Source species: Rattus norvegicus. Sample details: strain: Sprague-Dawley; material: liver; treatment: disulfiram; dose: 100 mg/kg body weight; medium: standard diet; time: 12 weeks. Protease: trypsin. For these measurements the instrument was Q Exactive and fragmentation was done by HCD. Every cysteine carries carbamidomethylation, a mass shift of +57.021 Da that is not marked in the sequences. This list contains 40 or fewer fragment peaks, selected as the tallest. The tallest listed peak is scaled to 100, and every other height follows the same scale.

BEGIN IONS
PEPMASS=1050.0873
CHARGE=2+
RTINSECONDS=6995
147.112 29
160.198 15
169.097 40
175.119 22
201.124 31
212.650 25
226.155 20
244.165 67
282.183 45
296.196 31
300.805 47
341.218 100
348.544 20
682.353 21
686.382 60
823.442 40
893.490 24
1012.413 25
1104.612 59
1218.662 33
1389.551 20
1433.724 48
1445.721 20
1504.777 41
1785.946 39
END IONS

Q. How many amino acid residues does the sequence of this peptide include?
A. It contains 20 residues.

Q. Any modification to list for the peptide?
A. Negative.

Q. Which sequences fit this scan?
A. VTIPALASQNPAIHPFTPPK (prob. 99%)

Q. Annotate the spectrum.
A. 147.112 y1; 244.165 y2; 341.218 y3; 686.382 y6; 823.442 y7; 1104.612 y10; 1218.662 y11; 1504.777 y14; 1785.946 y17; 893.490 y17 2+; 201.124 b2; 226.155 y2-H2O; 296.196 b3-H2O; 169.097 internal-PA; 282.183 internal-IPA